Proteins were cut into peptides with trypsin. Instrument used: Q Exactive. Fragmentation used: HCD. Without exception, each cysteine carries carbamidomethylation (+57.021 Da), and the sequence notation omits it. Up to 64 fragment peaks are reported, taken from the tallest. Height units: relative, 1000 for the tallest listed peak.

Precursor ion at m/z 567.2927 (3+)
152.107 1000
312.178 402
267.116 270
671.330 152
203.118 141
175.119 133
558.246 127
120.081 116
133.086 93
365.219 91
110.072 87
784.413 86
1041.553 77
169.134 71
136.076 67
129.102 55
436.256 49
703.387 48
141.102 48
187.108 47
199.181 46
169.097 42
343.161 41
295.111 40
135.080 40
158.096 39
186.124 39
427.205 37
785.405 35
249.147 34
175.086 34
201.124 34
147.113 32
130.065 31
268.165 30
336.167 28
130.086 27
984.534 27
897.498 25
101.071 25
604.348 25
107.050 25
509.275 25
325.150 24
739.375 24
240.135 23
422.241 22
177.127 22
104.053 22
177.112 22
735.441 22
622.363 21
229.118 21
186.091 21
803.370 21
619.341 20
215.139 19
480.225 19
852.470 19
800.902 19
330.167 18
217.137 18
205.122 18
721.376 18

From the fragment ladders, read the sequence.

Converting the precursor at m/z 567.2927 (3+) to neutral mass gives 1698.856 Da.

y ladder as read from the C-terminus, with water plus a proton (19.018) as the base:
y1 175.119: +156.101 = R
y2 312.178: +137.059 = H
y3 427.205: +115.027 = D
y4 558.246: +131.041 = M
y5 671.330: +113.084 = L/I
y6 784.413: +113.083 = L/I
y7 897.498: +113.085 = L/I
y8 984.534: +87.036 = S
y9 1041.553: +57.019 = G
Gap from the last y ion to MH+: 658.31 = unidentified residues

b ladder, read from the N-terminal end, beginning with a proton (1.007):
b2 295.111: +294.104 = a gap, perhaps F + M(+15.99), or M + Y
b ion 803.370: +508.259 = unidentified residues

From b 295.111, y 1041.553 and the neutral mass: 364.21 = unidentified residues

Reading, N- to C-terminus: <294.104><364.21>GSLLLMDHR (unresolved stretches are given as masses). L is written for L/I.

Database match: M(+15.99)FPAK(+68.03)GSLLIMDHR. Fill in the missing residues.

294.104 Da is M(+15.99)F, whose residues add up to 294.104.
364.21 Da is PAK(+68.03), whose residues add up to 364.211.
Whole peptide: calculated 1698.859 Da, measured 1698.856.

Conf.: 0.99
Identified fragments: 104.05 immonium M, 110.07 immonium H, 120.08 immonium F, 175.12 y1, 267.12 a2, 295.11 b2, 312.18 y2, 330.17 b5 2+, 336.17 y5 2+, 365.22 int PAK(+68.03), 422.24 int PAK(+68.03)G, 427.21 y3, 509.28 int PAK(+68.03)GS, 558.25 y4, 619.34 y10 2+, 671.33 y5, 703.39 y12 2+, 739.38 b7-CH4SO, 784.41 y6, 803.37 b7, 897.50 y7, 984.53 y8, 1041.55 y9